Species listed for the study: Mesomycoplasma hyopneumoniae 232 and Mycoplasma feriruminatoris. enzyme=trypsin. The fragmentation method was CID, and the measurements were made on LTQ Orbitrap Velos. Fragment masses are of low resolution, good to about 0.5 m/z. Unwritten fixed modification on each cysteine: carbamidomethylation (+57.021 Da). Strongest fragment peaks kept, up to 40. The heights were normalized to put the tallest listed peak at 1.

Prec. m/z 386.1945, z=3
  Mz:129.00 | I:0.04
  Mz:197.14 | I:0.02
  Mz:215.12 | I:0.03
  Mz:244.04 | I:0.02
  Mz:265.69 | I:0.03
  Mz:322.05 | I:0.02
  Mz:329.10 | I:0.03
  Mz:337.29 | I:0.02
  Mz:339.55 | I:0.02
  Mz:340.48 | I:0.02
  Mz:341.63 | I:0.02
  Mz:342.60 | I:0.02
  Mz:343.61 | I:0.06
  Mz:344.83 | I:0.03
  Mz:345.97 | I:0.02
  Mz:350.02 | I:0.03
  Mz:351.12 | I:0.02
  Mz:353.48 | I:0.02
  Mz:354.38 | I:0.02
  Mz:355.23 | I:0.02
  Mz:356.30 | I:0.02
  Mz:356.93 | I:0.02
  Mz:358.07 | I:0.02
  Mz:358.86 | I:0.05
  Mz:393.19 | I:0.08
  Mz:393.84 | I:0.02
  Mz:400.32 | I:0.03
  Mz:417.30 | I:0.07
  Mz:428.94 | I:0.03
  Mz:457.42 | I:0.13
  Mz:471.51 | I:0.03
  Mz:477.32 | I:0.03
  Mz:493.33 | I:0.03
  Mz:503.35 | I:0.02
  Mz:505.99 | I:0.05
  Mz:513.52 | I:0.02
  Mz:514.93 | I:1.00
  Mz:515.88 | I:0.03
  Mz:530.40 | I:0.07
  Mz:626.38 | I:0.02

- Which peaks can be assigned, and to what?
  393.19 -> y7++; 457.42 -> y8++ or b8++

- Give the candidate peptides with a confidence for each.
  WGQKGENLPQ
P(correct): 95%
Alternatives: n/a